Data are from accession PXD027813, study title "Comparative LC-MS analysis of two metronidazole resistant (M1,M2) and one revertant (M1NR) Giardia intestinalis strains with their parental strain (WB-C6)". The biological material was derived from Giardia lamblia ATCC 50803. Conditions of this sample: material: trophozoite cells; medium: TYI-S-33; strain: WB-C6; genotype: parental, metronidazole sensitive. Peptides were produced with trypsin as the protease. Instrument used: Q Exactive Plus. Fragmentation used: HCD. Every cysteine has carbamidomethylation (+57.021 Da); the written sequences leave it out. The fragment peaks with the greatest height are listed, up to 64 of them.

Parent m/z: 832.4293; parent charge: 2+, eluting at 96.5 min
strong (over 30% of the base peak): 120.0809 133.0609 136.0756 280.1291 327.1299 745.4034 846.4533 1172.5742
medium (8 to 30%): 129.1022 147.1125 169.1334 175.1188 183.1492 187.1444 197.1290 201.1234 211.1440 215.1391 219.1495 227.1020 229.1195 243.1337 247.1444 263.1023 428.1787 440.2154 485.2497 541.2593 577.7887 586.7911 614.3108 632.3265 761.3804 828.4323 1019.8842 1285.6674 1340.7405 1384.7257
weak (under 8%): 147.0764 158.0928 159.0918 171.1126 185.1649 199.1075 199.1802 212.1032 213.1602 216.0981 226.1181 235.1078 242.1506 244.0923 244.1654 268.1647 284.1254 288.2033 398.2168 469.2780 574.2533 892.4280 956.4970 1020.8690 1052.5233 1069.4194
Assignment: IFHSFITPNDIVFN, confident
Chemical formula: C80H114N18O21 | Monoisotopic mass: 1662.8406 Da | Backbone bonds with an ion: 8 of 13 | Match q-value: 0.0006 | Measured neutral mass: 1662.844 Da | Order not shown by the fragments: I1-H3, F5-I6, P8-D10
Peak annotations: 133.0609 -> y1 | 280.1291 -> y2 | 398.2168 -> b3 | 485.2497 -> b4 | 745.4034 -> b6 | 846.4533 -> b7 | 1172.5742 -> b10 | 586.7911 -> b10++ | 1285.6674 -> b11 | 1384.7257 -> b12 | 263.1023 -> y2-NH3 | 614.3108 -> b5-H2O | 577.7887 -> b10-H2O++ | 171.1126 -> internal-TP-CO | 185.1649 -> internal-IV-CO | 187.1444 -> internal-IT-CO | 197.1290 -> internal-IT-H2O | 199.1075 -> internal-TP | 201.1234 -> internal-DI-CO | 212.1032 -> internal-PN | 213.1602 -> internal-IV | 215.1391 -> internal-IT | 219.1495 -> internal-VF-CO | 229.1195 -> internal-DI | 235.1078 -> internal-SF | 247.1444 -> internal-VF | 327.1299 -> internal-PND | 428.1787 -> internal-TPND | 440.2154 -> internal-PNDI | 120.0809 -> imm(F)